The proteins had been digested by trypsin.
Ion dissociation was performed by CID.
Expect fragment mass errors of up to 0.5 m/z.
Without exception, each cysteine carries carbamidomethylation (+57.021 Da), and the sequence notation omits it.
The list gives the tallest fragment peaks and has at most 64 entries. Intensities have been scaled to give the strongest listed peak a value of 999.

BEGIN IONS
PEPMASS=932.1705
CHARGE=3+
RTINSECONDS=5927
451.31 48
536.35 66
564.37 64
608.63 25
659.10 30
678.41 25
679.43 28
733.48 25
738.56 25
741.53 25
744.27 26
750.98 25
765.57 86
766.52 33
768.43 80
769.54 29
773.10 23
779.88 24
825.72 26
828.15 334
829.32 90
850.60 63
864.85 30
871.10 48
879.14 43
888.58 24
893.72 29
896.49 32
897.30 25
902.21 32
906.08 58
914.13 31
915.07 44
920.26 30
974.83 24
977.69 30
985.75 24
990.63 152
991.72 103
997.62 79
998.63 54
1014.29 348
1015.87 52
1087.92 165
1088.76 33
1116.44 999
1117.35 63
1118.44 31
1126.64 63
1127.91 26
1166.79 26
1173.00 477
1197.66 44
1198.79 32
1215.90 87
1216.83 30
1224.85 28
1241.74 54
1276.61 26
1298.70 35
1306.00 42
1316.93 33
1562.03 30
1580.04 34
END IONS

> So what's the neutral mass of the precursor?
The m/z less the proton mass (1.00728), all multiplied by 3, is 2793.490 Da.

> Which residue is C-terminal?
Arginine (R).

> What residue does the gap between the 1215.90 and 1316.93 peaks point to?
The two peaks differ by 101.03; this matches threonine (T), residue mass 101.05.

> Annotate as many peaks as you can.
- b4, 451.31
- b5, 564.37
- y7, 765.57
- y7 13C, 766.52
- b7, 768.43
- b7 13C, 769.54
- y24³⁺, 828.15
- b9, 896.49
- y19²⁺, 985.75
- y9, 990.63
- y9 13C, 991.72
- y20²⁺, 1014.29
- b20²⁺, 1015.87
- y21²⁺, 1087.92
- y22²⁺, 1116.44
- y23²⁺, 1173.00
- y11, 1215.90
- y11 13C, 1216.83
- y25²⁺, 1306.00
- y12, 1316.93
- b16, 1580.04

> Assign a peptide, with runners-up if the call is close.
{"ALEHLGFGALELGGITPKPQPGNPQPR": "99%"}

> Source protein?
Dihydroorotate dehydrogenase (quinone) (pyrD, A0A0H3KAP8), residues 77 to 103.

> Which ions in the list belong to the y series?
y7, y9, y11, y12, y19, y20, y21, y22, y23, y24 and y25.

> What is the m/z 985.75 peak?
The signal at m/z 985.75 is annotated y19²⁺: the last 19 residues (ALELGGITPKPQPGNPQPR), charge 2+.

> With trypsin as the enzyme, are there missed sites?
Count: 0.